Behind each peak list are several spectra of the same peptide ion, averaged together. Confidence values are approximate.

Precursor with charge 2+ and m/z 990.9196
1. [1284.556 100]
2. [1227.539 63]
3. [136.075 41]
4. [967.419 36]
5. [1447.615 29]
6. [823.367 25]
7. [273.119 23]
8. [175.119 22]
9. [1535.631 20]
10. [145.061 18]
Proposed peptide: SGQSSSYGPYGSGSGWSSSR, fairly confident, 90%
Mods: none | Molecular formula: C82H117N25O33 | Intensity explained: 95% | Taxon: Homo sapiens | Residues whose order the peaks leave open: S1-G2, P9-Y10, G11-S12, G13-S19
What each peak is: 136.075 is immonium Y, 145.061 is b2, 175.119 is y1, 273.119 is b3, 823.367 is y8, 967.419 is y10, 1227.539 is y12, 1284.556 is y13, 1447.615 is y14

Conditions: The material is from Homo sapiens. Fragmentation | HCD.